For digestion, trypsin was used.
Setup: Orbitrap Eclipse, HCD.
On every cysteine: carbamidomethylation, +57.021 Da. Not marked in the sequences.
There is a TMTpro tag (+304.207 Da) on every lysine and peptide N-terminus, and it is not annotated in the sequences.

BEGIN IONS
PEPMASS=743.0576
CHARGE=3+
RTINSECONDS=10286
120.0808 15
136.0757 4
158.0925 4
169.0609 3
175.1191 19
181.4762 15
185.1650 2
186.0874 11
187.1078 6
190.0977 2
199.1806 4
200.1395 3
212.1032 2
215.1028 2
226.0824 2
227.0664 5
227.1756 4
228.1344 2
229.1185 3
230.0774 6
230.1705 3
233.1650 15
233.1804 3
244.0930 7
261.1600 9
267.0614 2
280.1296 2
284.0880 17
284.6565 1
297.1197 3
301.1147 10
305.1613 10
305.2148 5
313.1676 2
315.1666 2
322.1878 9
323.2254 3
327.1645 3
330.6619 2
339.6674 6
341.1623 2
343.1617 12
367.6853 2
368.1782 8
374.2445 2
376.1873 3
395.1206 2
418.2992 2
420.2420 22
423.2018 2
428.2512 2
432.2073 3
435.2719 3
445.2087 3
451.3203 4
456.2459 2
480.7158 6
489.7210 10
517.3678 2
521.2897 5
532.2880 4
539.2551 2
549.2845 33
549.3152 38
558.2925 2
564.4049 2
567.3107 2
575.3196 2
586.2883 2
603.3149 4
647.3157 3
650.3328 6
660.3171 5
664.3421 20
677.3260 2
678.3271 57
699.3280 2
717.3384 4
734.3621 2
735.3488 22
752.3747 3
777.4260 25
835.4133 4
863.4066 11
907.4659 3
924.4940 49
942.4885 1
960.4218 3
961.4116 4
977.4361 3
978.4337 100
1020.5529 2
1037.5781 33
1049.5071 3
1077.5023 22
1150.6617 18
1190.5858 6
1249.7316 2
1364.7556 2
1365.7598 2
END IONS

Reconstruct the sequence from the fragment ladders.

Converting the precursor at m/z 743.0576 (3+) to neutral mass gives 2226.151 Da.

y series from the C-terminal end, starting value H2O + H+ (19.018):
y1 175.1191: +156.1013 = R
y2 322.1878: +147.0687 = F
y3 435.2719: +113.0841 = L/I
y4 549.3152: +114.0433 = N
y5 664.3421: +115.0269 = D
y6 777.4260: +113.0839 = L/I
y7 924.4940: +147.0680 = F
y8 1037.5781: +113.0841 = L/I
y9 1150.6617: +113.0836 = L/I
y10 1249.7316: +99.0699 = V
y11 1364.7556: +115.0240 = D
MH+ exceeds the last y ion by 862.40, corresponding to a gap, not read here

b series, N-terminal end first, starting from the mass of a proton (1.007):
b1 420.2420: +419.2347 = D with the terminal +304.21
b2 549.2845: +129.0425 = maybe E
b3 678.3271: +129.0426 = E
b4 735.3488: +57.0217 = G
b5 863.4066: +128.0578 = Q
b6 978.4337: +115.0271 = D
b7 1077.5023: +99.0686 = V
b8 1190.5858: +113.0835 = L/I

From these steps alone: D<129.0425>EGQDVLLFLDNLFR. L = Leu or Ile.

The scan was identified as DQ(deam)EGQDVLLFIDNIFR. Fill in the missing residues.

Gap 129.0425 -> Q(deam) (129.043)
Total: 2226.149 Da calculated, 2226.151 Da from the precursor.

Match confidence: 0.99
Ion assignments: 120.0808: imm(F), 158.0925: y1-NH3, 175.1191: y1, 186.0874: int(GQ), 187.1078: int(DV-CO), 199.1806: int(LL-CO), 200.1395: int(NI-CO), 215.1028: int(DV), 227.1756: int(LL), 228.1344: int(NI), 229.1185: int(ID), 230.0774: int(DN), 233.1650: int(LF-CO), 244.0930: int(QD), 261.1600: int(LF), 301.1147: int(GQD), 305.1613: y2-NH3, 305.2148: cleaved tag, 322.1878: y2, 343.1617: int(QDV), 374.2445: int(LLF), 376.1873: int(FID), 420.2420: b1, 435.2719: y3, 456.2459: int(QDVL), 521.2897: a2, 532.2880: y4-NH3, 549.2845: b2, 549.3152: y4, 603.3149: y15³⁺, 647.3157: y5-NH3, 650.3328: a3, 660.3171: b3-H2O, 664.3421: y5, 678.3271: b3, 717.3384: b4-H2O, 735.3488: b4, 777.4260: y6, 835.4133: a5, 863.4066: b5, 907.4659: y7-NH3, 924.4940: y7, 960.4218: b6-H2O, 961.4116: b6-NH3, 978.4337: b6, 1020.5529: y8-NH3, 1037.5781: y8, 1049.5071: a7, 1077.5023: b7, 1150.6617: y9, 1190.5858: b8, 1249.7316: y10, 1364.7556: y11, 1365.7598: y11 13C